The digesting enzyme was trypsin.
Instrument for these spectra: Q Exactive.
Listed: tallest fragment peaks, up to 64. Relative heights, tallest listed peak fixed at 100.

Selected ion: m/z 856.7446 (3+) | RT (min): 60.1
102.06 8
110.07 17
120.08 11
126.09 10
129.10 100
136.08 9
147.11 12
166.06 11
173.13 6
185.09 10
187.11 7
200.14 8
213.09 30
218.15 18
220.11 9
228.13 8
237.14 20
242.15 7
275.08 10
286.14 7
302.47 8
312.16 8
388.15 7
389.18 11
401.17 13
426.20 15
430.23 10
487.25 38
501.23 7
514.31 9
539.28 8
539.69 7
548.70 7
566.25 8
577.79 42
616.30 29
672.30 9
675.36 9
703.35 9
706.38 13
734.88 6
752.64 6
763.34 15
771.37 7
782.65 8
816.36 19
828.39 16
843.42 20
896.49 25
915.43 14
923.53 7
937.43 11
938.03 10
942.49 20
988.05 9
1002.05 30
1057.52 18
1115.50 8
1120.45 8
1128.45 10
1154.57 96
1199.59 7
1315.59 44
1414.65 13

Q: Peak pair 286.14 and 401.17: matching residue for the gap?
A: Here the gap is 115.03, a match for aspartate (D) with its residue mass of 115.03.

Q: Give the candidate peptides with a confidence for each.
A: ADVDVSGPKMDAEVPDVNIEGPDAK
Chance of being right: 99%

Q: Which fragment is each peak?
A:
imm. E: 102.06
y1-H2O: 129.10
y1: 147.11
y2-H2O: 200.14
y2: 218.15
b3: 286.14
int. VPD: 312.16
b4: 401.17
int. PDVN: 426.20
y4: 430.23
y5: 487.25
int. PDVNI: 539.28
y11 2+: 577.79
y6: 616.30
int. PKMDAE: 672.30
y8: 843.42
y9: 942.49
y10: 1057.52
b11: 1115.50
y11: 1154.57
b13: 1315.59
b14: 1414.65

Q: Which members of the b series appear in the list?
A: b3, b4, b11, b13 and b14.

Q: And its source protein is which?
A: Neuroblast differentiation-associated protein AHNAK (AHNAK, Q09666), residues 1409 to 1433.

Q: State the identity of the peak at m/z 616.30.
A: The peak at m/z 616.30 is assigned to y6, which represents the last 6 residues (EGPDAK), charge 1+.